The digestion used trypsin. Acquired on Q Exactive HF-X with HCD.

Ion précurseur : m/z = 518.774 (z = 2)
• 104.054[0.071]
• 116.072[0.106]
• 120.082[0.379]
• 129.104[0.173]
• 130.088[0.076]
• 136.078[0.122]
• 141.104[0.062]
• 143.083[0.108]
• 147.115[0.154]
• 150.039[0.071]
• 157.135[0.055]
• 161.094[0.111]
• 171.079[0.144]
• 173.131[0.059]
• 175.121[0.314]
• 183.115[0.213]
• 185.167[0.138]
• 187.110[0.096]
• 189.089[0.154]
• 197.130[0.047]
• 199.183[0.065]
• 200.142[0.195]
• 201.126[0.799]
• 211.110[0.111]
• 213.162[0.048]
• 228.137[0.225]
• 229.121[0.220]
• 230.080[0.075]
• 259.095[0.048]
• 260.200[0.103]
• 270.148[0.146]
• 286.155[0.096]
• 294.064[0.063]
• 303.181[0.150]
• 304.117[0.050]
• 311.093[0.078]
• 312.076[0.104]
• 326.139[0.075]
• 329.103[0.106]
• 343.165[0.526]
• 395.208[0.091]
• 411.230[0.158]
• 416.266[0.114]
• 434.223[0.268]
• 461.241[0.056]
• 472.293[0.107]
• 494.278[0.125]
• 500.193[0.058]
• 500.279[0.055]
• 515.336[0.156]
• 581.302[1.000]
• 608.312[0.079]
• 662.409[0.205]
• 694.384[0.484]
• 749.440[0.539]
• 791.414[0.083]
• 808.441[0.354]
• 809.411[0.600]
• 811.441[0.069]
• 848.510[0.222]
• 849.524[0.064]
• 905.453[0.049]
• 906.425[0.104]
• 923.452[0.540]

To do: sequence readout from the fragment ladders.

With a charge of 2+, the precursor at m/z 518.774 amounts to 1035.533 Da as a neutral molecule.

y-ion series, C-terminus onward, starting at 19.018 (water plus a proton):
y1 175.121: +156.103 = R
y2 303.181: +128.060 = Q
y3 434.223: +131.042 = M
y5 694.384: +260.161 = possibly F + L/I (order not shown)
y6 809.411: +115.027 = D
y7 923.452: +114.041 = N
Difference between MH+ and the last y ion: 113.09 = L/I

b-ion ladder, read starting at the N-terminus, from a single proton (1.007):
b2 228.137: +227.130 = possibly A + R, or L/I + N, or Q + V (order not shown)
b3 343.165: +115.028 = D

That gives LND<260.161>MQR; these steps do not settle the rest. L = Leu or Ile.

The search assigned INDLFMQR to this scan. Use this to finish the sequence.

LF weighs 260.152, for the gap of 260.161.
Peptide mass: 1035.517 Da (calculated).

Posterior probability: 0.99
Assignments: 104.054 -> imm M; 120.082 -> imm F; 175.121 -> y1; 200.142 -> a2; 211.110 -> b2-NH3; 228.137 -> b2; 286.155 -> y2-NH3; 303.181 -> y2; 326.139 -> b3-NH3; 343.165 -> b3; 434.223 -> y3; 694.384 -> y5; 809.411 -> y6; 906.425 -> y7-NH3; 923.452 -> y7
Another precursor seems to contribute: STVSFVLQR (2+), giving 189.089 -> b2; 416.266 -> y3; 515.336 -> y4; 662.409 -> y5; 749.440 -> y6; 848.510 -> y7